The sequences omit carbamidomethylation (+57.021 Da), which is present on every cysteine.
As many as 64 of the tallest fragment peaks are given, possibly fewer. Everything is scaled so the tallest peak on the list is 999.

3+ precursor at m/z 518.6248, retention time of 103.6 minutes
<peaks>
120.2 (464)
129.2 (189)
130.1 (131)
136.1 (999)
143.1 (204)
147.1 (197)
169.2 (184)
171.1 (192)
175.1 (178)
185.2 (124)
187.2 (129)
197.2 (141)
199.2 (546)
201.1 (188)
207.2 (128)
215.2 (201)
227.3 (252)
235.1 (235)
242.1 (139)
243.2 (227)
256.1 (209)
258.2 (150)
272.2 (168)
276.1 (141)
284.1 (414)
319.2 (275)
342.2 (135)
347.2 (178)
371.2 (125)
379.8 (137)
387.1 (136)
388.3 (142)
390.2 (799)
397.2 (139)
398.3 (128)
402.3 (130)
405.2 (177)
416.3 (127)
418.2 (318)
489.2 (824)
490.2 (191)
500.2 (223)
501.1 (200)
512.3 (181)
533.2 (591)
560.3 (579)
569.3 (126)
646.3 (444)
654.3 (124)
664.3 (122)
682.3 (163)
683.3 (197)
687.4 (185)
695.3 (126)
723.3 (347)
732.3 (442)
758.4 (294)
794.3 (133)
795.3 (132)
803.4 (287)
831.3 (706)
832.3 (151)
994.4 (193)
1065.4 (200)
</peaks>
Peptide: LLPWIDGLLDAGE(me)K (75%); else something else (25%)
Explained peaks:
m/z 129.2: y1-H2O+
m/z 147.1: y1+
m/z 199.2: a2+
m/z 227.3: b2+
m/z 272.2: y2-H2O+
m/z 347.2: y3+
m/z 418.2: y4+
m/z 533.2: y5+
m/z 646.3: y6+
m/z 664.3: y12++

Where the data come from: Taxonomy: Salmonella phage SPN3US. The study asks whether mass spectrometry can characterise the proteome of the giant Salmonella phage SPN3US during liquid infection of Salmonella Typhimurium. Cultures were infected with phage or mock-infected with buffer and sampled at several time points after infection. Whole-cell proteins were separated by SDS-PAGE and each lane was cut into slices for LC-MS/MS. Cells pelleted, boiled in SDS buffer, separated on 12% SDS-PAGE, each lane cut into six slices, reduced (TCEP), alkylated (iodoacetamide), trypsin digested in gel; HPLC-ESI-MS/MS on Orbitrap Fusion Lumos. Experimental condition: material: cells; medium: M9CA medium with glucose. The digest was prepared with trypsin. MS used: Orbitrap Fusion Lumos. Fragment tolerance: 0.5 m/z.